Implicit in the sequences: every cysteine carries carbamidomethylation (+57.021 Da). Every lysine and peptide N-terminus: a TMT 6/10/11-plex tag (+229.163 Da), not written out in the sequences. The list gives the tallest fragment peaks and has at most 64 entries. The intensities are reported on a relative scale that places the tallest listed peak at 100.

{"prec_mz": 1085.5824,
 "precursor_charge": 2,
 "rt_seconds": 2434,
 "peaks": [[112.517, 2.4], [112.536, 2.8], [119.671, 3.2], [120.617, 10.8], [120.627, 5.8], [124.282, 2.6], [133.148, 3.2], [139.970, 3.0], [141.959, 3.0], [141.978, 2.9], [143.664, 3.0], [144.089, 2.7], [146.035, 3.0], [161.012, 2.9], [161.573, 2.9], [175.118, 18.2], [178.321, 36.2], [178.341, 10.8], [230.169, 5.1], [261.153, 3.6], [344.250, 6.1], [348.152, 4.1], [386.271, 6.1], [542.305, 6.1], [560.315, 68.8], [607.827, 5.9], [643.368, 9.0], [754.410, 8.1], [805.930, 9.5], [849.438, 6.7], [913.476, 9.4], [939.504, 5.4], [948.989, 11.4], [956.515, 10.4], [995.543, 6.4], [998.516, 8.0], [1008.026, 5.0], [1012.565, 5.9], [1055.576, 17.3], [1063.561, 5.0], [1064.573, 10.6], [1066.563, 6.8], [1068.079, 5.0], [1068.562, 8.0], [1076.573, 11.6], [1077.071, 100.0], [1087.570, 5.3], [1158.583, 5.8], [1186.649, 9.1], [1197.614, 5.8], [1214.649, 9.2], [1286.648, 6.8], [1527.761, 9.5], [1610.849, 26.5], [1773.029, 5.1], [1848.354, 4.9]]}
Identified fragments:
| m/z | ion |
|---|---|
| 175.118 | y1 +R |
| 560.315 | y5 |
| 956.515 | y9 |
| 1087.570 | y10 +M |
| 1158.583 | y11 +A |
| 1286.648 | y12 +Q |
| 386.271 | b1 +R |
| 643.368 | b3 +QE |
| 1012.565 | b6 +QIQ |
| 1214.649 | b8 +AM |
| 607.827 | b8(2+) |
| 1610.849 | b12 |
| 805.930 | b12(2+) |
| 849.438 | b13(2+) +S |
| 913.476 | b14(2+) +Q |
| 948.989 | b15(2+) +A |
| 998.516 | b16(2+) +V |
| 542.305 | y5-H2O |
| 939.504 | y9-NH3 |
| 754.410 | b4-NH3 |
| 995.543 | b6-NH3 |
| 1197.614 | b8-NH3 |
| 1186.649 | a8 |
| 1076.573 | precursor-H2O(2+) |
| 1077.071 | precursor-NH3(2+) |
| 230.169 | intact tag |
Suggested sequence: RQEQIQAMPLADSQAVR, probability 0.99
Calculated mass: 2169.1527 Da | Precursor mass error: -1.1 ppm | Share of listed intensity explained: 66% | Bond coverage: 11 of 16 | Source protein: Plectin (PLEC, Q15149) | Position in protein: 1366-1382 | Protein's organism: Homo sapiens | Neutral mass: 2169.150 Da | Stretches of unproven order: Q2-E3, Q4-I5, P9-D12

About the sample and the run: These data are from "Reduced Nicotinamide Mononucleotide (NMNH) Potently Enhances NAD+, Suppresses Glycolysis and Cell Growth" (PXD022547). The origin of the sample is Homo sapiens. Experimental condition: material: cultured cells. Proteolysis: trypsin. Fragmentation was carried out by HCD, with Orbitrap Fusion Lumos as the instrument.